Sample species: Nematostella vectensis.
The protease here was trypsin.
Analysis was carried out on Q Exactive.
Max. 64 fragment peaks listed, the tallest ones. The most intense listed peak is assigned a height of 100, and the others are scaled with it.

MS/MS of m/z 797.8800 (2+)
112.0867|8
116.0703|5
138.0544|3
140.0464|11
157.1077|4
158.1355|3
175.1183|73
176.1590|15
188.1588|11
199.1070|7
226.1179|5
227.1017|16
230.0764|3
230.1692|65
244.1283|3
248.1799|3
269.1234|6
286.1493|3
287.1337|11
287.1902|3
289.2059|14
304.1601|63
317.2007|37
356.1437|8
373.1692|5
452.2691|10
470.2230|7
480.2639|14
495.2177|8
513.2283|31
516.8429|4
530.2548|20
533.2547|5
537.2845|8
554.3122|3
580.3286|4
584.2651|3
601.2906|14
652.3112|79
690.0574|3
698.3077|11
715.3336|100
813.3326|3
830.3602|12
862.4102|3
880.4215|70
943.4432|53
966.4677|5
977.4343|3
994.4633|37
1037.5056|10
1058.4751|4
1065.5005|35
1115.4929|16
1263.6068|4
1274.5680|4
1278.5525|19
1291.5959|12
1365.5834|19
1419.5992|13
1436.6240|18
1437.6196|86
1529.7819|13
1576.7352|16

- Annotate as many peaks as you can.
  y6 715.3336; b4 652.3112; y1 175.1183; b6 880.4215; whole tag 230.1692; y2 304.1601; y8 943.4432; b1 317.2007; b7 994.4633; b8 1065.5005; y4-NH3 513.2283; y4 530.2548; y11 1278.5525; y10 1115.4929; internal PE 227.1017; a1 289.2059; b2 480.2639; y5 601.2906; b10 1291.5959; y7 830.3602; y6-NH3 698.3077; y2-NH3 287.1337; a8 1037.5056; a2 452.2691; internal PEE 356.1437; immonium R-NH3 112.0867; b3 537.2845; internal PE-CO 199.1070; a7 966.4677; y9 1058.4751; a10 1263.6068; y1-H2O 157.1077; b10-NH3 1274.5680; y2-H2O 286.1493; internal DN 230.0764; b6-H2O 862.4102; y5-NH3 584.2651; y7-NH3 813.3326; b7-NH3 977.4343

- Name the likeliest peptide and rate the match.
  [+229.1629]-SYGDIDNAPEER
Certainty: very strong

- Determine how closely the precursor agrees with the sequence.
  The m/z should be 797.8810 in theory, so the error is -1.2 ppm.